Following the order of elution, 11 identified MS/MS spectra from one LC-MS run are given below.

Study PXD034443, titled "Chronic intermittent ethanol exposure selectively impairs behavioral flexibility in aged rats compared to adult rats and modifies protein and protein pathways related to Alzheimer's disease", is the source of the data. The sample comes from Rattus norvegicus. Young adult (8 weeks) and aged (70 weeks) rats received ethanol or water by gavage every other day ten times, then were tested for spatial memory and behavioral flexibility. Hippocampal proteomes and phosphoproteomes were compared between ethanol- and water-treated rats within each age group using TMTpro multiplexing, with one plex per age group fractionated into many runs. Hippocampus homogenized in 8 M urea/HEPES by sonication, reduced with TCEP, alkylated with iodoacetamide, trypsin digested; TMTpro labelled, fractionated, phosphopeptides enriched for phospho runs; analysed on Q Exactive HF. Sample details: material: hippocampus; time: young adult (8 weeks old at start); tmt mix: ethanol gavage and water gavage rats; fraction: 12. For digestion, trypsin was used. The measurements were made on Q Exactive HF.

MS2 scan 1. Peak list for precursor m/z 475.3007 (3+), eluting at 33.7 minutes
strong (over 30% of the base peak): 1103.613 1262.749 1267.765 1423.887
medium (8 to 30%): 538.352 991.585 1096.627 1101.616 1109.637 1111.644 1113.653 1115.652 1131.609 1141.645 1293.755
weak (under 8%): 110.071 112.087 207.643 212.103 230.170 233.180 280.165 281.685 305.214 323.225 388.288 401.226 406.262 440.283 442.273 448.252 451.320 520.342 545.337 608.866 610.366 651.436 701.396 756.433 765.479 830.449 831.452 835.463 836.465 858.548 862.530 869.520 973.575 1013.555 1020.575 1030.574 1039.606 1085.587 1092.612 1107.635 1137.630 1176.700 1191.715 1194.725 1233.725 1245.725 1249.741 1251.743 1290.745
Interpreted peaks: 1423.89 [p+], 538.35 [y(2)+], 545.34 [b(2)-NH3+], 451.32 [y(1)+], 756.43 [b(4)-NH3+], 862.53 [y(5)+], 305.21 [tag ion], 973.58 [b(6)+], 651.44 [y(3)+], 281.69 [b(2)++], 520.34 [y(2)-H2O+], 406.26 [b(1)+], 765.48 [y(4)+], 869.52 [b(5)-NH3+], 112.09 [immonium R-NH3]
Plausible peptides:
  [TMTpro]-TRPNLSK[TMTpro] (0.90)
Mods: a TMTpro tag on the N-terminus and a TMTpro tag on K7
Theoretical neutral mass: 1422.8804 Da
Error: -0.1 ppm
Explained intensity: 18%
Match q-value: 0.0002

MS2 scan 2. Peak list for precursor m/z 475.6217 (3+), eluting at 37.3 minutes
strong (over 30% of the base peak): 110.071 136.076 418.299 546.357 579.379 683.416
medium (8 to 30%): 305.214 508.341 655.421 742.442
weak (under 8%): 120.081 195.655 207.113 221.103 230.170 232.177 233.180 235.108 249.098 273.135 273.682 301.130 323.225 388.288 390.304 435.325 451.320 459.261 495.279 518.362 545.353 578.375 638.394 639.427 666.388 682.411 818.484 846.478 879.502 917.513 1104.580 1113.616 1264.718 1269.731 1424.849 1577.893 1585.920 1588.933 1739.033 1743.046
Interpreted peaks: 110.07 [immonium H], 546.36 [b(2)+], 579.38 [y(3)+], 683.42 [b(3)+], 136.08 [immonium Y], 418.30 [b(1)+], 508.34 [y(2)+], 742.44 [y(4)+], 655.42 [a(3)+], 305.21 [tag ion], 451.32 [y(1)+], 390.30 [a(1)+], 846.48 [b(4)+], 818.48 [a(4)+], 518.36 [a(2)+], 879.50 [y(5)+], 207.11 [YA-CO internal], 666.39 [b(3)-NH3+], 273.14 [HY-CO internal], 301.13 [HY internal], 917.51 [b(5)+], 459.26 [b(5)++], 235.11 [YA internal], 1424.85 [p+]
Plausible peptides:
  [TMTpro]-IQHYAGK[TMTpro] (0.99)
Mods: a TMTpro tag on the N-terminus and a TMTpro tag on K7
Theoretical neutral mass: 1423.8433 Da
Error: -0.0 ppm
Explained intensity: 87%
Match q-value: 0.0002

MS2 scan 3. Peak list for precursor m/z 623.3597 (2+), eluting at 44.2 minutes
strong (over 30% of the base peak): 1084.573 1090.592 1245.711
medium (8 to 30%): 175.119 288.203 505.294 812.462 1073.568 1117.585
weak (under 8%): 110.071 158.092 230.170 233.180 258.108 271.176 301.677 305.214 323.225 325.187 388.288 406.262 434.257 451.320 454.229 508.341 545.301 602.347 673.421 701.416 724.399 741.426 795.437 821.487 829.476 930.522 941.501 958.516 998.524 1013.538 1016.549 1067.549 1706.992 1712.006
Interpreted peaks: 1245.71 [p+], 812.46 [y(7)+], 288.20 [y(2)+], 175.12 [y(1)+], 505.29 [b(2)+], 958.52 [b(6)+], 701.42 [b(4)+], 741.43 [y(6)+], 434.26 [b(1)+], 829.48 [b(5)+], 305.21 [tag ion], 724.40 [y(6)-NH3+], 158.09 [y(1)-NH3+], 271.18 [y(2)-NH3+], 454.23 [PVQE internal], 673.42 [a(4)+], 795.44 [y(7)-NH3+], 325.19 [PVQ internal], 602.35 [b(3)+], 930.52 [a(6)+], 545.30 [y(4)+], 406.26 [a(1)+]
Plausible peptides:
  [TMTpro]-EAPVQELR (0.99)
Mods: a TMTpro tag on the N-terminus
Theoretical neutral mass: 1244.7049 Da
Error: -0.1 ppm
Explained intensity: 44%
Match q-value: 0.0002

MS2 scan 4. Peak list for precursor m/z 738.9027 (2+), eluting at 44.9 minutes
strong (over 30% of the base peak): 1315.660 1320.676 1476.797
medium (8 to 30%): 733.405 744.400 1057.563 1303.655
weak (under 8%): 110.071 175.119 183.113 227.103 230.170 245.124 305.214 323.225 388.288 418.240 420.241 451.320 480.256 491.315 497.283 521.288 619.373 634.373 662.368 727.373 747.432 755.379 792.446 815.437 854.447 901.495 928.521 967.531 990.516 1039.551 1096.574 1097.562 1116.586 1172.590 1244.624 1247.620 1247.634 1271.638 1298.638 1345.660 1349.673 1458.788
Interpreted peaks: 1476.80 [p+], 1057.56 [y(11)+], 733.41 [b(4)+], 744.40 [y(8)+], 928.52 [y(10)+], 662.37 [b(3)+], 815.44 [y(9)+], 420.24 [b(1)+], 175.12 [y(1)+], 305.21 [tag ion], 727.37 [y(8)-NH3+], 1039.55 [y(11)-H2O+], 901.50 [b(6)+], 1116.59 [b(9)+], 634.37 [a(3)+], 245.12 [y(2)-NH3+], 521.29 [a(2)+], 418.24 [y(4)+]
Plausible peptides:
  [TMTpro]-DELAPAGTGVSR (0.99)
Mods: a TMTpro tag on the N-terminus
Theoretical neutral mass: 1475.7905 Da
Error: +0.3 ppm
Explained intensity: 49%
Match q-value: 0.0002

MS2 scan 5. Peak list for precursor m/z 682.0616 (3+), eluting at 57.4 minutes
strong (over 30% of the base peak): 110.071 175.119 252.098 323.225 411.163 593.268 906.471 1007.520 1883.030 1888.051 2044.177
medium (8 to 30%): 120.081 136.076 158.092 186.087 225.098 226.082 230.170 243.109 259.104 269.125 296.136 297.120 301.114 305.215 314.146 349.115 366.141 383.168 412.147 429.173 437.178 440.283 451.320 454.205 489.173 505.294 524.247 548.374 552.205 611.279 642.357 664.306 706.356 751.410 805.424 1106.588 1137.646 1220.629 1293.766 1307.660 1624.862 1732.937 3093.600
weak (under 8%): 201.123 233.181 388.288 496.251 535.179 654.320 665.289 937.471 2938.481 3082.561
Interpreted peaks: 2044.18 [p+], 175.12 [y(1)+], 751.41 [y(6)+], 305.22 [tag ion], 1220.63 [y(11)+], 1307.66 [y(12)+], 120.08 [immonium F], 1293.77 [b(7)+], 158.09 [y(1)-NH3+], 937.47 [y(8)+]
Plausible peptides:
  [TMTpro]-K[TMTpro]SPSVADFSTQIR (0.90)
Mods: a TMTpro tag on the N-terminus and a TMTpro tag on K1
Theoretical neutral mass: 2043.1610 Da
Error: +1.0 ppm
Explained intensity: 16%
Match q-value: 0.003

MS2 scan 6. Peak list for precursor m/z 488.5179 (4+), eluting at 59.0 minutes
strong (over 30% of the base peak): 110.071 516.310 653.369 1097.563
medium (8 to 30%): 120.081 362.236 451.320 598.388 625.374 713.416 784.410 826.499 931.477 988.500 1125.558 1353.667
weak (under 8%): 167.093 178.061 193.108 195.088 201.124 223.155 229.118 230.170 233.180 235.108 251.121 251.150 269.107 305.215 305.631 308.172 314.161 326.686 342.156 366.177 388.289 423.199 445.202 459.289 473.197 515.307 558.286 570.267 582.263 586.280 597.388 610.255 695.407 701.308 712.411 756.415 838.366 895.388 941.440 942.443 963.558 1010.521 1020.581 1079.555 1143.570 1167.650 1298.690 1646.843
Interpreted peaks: 110.07 [immonium H], 516.31 [b(3)+], 653.37 [b(4)+], 1097.56 [a(8)+], 988.50 [b(7)+], 713.42 [y(3)+], 625.37 [a(4)+], 451.32 [y(1)+], 598.39 [y(2)+], 362.24 [b(1)+], 784.41 [b(5)+], 1353.67 [b(10)+], 120.08 [immonium F], 1125.56 [b(8)+], 931.48 [b(6)+], 826.50 [y(4)+], 167.09 [GH-CO internal], 342.16 [FGH internal], 305.22 [tag ion], 195.09 [GH internal], 756.42 [a(5)+], 473.20 [GHMF internal], 963.56 [y(5)+], 1298.69 [y(8)+], 1020.58 [y(6)+], 423.20 [GHLD internal], 1167.65 [y(7)+], 366.18 [HLD internal], 229.12 [LD internal], 695.41 [y(3)-H2O+], 251.15 [HL internal], 308.17 [GHL internal], 269.11 [HM internal], 223.16 [HL-CO internal], 201.12 [LD-CO internal], 459.29 [b(2)+]
Plausible peptides:
  [TMTpro]-GPGHMFGHLDFK[TMTpro] (0.99)
Mods: a TMTpro tag on the N-terminus and a TMTpro tag on K12
Theoretical neutral mass: 1950.0431 Da
Error: -0.3 ppm
Explained intensity: 90%
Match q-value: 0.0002

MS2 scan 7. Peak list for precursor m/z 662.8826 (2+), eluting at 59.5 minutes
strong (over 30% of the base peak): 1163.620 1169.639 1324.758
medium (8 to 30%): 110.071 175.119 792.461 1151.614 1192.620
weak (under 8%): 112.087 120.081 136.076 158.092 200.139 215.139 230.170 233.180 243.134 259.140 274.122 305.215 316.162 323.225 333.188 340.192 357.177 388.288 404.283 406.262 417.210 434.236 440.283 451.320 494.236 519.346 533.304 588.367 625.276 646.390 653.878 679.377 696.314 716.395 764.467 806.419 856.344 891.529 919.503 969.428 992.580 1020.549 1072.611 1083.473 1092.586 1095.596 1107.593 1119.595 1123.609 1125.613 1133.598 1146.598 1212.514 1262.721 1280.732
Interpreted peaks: 1324.76 [p+], 175.12 [y(1)+], 792.46 [b(4)+], 679.38 [b(3)+], 891.53 [b(5)+], 919.50 [y(8)+], 305.22 [tag ion], 806.42 [y(7)+], 406.26 [b(1)+], 519.35 [b(2)+], 158.09 [y(1)-NH3+], 653.88 [p-H2O++], 417.21 [y(4)-NH3+], 646.39 [y(6)+], 434.24 [y(4)+], 992.58 [b(6)+], 333.19 [y(3)+], 764.47 [a(4)+], 533.30 [y(5)+], 316.16 [y(3)-NH3+], 259.14 [y(2)-NH3+], 112.09 [immonium R-NH3]
Plausible peptides:
  [TMTpro]-TIC[Carbamidomethyl]LVTGTR (0.90)
Mods: a TMTpro tag on the N-terminus and carbamidomethylation on C3
Theoretical neutral mass: 1323.7505 Da
Error: +0.1 ppm
Explained intensity: 35%
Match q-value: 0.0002

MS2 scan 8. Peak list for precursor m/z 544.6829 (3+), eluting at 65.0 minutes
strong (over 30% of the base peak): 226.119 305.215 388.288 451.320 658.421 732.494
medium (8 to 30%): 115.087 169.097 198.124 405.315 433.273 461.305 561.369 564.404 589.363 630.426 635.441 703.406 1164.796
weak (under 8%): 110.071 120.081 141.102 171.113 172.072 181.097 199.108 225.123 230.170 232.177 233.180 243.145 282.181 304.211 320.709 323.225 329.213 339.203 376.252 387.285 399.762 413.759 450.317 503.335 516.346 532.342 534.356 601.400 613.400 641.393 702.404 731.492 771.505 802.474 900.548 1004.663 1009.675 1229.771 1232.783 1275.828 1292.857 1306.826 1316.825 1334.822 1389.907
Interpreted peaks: 732.49 [y(4)+], 658.42 [PQK[TMTpro] internal], 305.22 [tag ion], 451.32 [y(1)+], 564.40 [y(2)+], 635.44 [y(3)+], 1164.80 [y(5)+], 225.12 [b(2)-H2O+], 1389.91 [y(7)+], 771.51 [LPQK[TMTpro] internal], 900.55 [b(5)+], 1292.86 [y(6)+], 1275.83 [y(6)-NH3+], 601.40 [K[TMTpro]PA internal], 282.18 [PAL internal], 339.20 [LPQ internal]
Plausible peptides:
  [Acetyl]-SLPQK[TMTpro]PALK[TMTpro] (0.99)
Mods: acetylation on the N-terminus, a TMTpro tag on K5 and a TMTpro tag on K9
Theoretical neutral mass: 1631.0267 Da
Error: +0.1 ppm
Explained intensity: 49%
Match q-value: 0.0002

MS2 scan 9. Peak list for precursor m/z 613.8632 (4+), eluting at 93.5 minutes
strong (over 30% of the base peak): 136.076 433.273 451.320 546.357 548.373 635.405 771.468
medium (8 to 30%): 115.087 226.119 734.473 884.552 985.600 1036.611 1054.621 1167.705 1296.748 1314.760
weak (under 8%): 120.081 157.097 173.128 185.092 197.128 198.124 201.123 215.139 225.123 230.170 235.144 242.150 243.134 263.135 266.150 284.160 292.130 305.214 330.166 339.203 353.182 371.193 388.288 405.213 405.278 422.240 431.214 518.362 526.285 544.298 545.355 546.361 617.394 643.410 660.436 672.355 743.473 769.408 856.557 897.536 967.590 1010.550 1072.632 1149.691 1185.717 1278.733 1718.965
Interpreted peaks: 548.37 [y(2)+], 546.36 [b(2)+], 771.47 [b(4)+], 635.41 [y(3)+], 433.27 [b(1)+], 451.32 [y(1)+], 136.08 [immonium Y], 884.55 [b(5)+], 1054.62 [b(7)-H2O+], 985.60 [b(6)+], 226.12 [PQ internal], 1167.71 [b(8)-H2O+], 734.47 [y(4)+], 1296.75 [b(9)-H2O+], 1314.76 [b(9)+], 897.54 [y(5)+], 967.59 [b(6)-H2O+], 242.15 [QL internal], 518.36 [a(2)+], 1072.63 [b(7)+], 243.13 [LE internal], 643.41 [b(3)+], 330.17 [SLE internal], 743.47 [a(4)+], 305.21 [tag ion], 617.39 [y(3)-H2O+], 431.21 [TSLE internal], 201.12 [SL internal], 284.16 [VSP internal], 157.10 [SP-CO internal], 173.13 [SL-CO internal], 339.20 [LPQ internal], 215.14 [LT internal], 1185.72 [b(8)+], 353.18 [ELQ-H2O internal], 405.21 [LQY internal], 371.19 [ELQ internal], 856.56 [a(5)+], 197.13 [LT-H2O internal], 225.12 [LE-H2O internal], 405.28 [a(1)+], 292.13 [QY internal], 266.15 [VSP-H2O internal], 198.12 [PQ-CO internal], 185.09 [SP internal], 1718.97 [b(12)+]
Plausible peptides:
  [TMTpro]-QLPQLTSLELQYVSPK[TMTpro] (0.99)
Mods: a TMTpro tag on the N-terminus and a TMTpro tag on K16
Theoretical neutral mass: 2451.4234 Da
Error: +0.1 ppm
Explained intensity: 89%
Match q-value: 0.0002

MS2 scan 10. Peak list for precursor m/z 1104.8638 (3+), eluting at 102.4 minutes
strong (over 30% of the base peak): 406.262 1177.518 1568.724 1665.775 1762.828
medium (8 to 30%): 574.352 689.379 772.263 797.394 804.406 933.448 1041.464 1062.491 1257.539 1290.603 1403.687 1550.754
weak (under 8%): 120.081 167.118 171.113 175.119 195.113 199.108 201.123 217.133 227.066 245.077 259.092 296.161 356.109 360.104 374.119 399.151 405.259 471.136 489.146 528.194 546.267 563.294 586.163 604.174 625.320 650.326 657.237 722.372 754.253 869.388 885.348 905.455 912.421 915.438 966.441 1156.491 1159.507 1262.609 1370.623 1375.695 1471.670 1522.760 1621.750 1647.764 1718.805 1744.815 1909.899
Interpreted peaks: 1762.83 [y(16)+], 1665.78 [y(15)+], 1177.52 [b(8)+], 406.26 [b(1)+], 1568.72 [y(14)+], 804.41 [b(5)+], 1290.60 [b(9)+], 933.45 [b(6)+], 1403.69 [b(10)+], 797.39 [y(7)+], 689.38 [b(4)+], 1041.46 [y(9)+], 574.35 [b(3)+], 1062.49 [b(7)+], 1257.54 [y(11)+], 1550.75 [b(11)+], 1744.82 [y(16)-H2O+], 1647.76 [y(15)-H2O+], 1159.51 [b(8)-H2O+], 120.08 [immonium F], 1156.49 [y(10)+], 1370.62 [y(12)+], 1471.67 [y(13)+], 245.08 [DE internal], 1909.90 [y(17)+], 563.29 [y(5)+], 912.42 [y(8)+], 650.33 [y(6)+], 489.15 [DDEE internal], 399.15 [PADD internal], 195.11 [PP internal], 1262.61 [a(9)+], 374.12 [DEE internal], 356.11 [DEE-H2O internal], 1522.76 [a(11)+], 657.24 [PADDEE internal], 528.19 [PADDE internal], 915.44 [b(6)-H2O+], 167.12 [PP-CO internal], 625.32 [PPTLTD internal], 360.10 [DDE internal], 175.12 [y(1)+], 227.07 [DE-H2O internal], 546.27 [y(5)-NH3+], 199.11 [PT internal], 296.16 [PPT internal], 171.11 [PT-CO internal], 1375.70 [a(10)+], 905.46 [a(6)+], 259.09 [EE internal]
Plausible peptides:
  [TMTpro]-TPADDEEDILFPPPTLTDEDFSPFGSR (0.99)
Mods: a TMTpro tag on the N-terminus
Theoretical neutral mass: 3311.5682 Da
Error: +0.4 ppm
Explained intensity: 94%
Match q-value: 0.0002

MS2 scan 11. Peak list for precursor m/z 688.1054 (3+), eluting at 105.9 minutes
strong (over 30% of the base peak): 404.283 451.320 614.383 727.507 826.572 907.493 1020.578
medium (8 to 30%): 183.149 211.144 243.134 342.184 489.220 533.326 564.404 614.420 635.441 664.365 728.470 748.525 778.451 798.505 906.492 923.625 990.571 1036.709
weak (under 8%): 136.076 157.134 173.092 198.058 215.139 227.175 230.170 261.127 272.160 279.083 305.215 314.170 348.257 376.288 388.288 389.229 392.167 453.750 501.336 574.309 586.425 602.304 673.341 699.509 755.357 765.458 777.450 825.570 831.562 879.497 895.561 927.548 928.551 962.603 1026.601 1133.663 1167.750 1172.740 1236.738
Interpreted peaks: 826.57 [b(5)+], 451.32 [y(1)+], 727.51 [b(4)+], 404.28 [b(1)+], 564.40 [y(2)+], 635.44 [y(3)+], 614.42 [b(3)+], 489.22 [PIMM[Oxidation] internal], 748.53 [y(4)+], 183.15 [PI-CO internal], 211.14 [PI internal], 1036.71 [b(7)+], 342.18 [PIM internal], 923.63 [b(6)+], 279.08 [MM[Oxidation] internal], 305.22 [tag ion], 831.56 [y(5)-CH4SO+], 376.29 [a(1)+], 1172.74 [y(8)-CH4SO+], 962.60 [y(6)-CH4SO+], 895.56 [y(5)+], 1236.74 [y(8)+], 392.17 [IMM[Oxidation] internal], 602.30 [PIMM[Oxidation]L internal], 1026.60 [y(6)+], 1167.75 [b(8)+], 673.34 [PIMM[Oxidation]LA internal], 586.43 [a(3)+], 501.34 [b(2)+], 261.13 [M[Oxidation]L internal], 699.51 [a(4)+], 227.18 [II internal]
Plausible peptides:
  [TMTpro]-VPIIVPIMM[Oxidation]LAIK[TMTpro] (0.99)
Mods: a TMTpro tag on the N-terminus, oxidation on M9 and a TMTpro tag on K13
Theoretical neutral mass: 2061.2955 Da
Error: -0.5 ppm
Explained intensity: 52%
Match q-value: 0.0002
Likely also present: [TMTpro]-VEMLEIIEAIYK[TMTpro], charge 3, m/z 687.07; its peaks: 533.33 [b(2)+], 614.38 [y(2)+], 664.37 [b(3)+], 777.45 [b(4)+], 798.51 [y(4)+], 906.49 [b(5)+], 927.55 [y(5)+]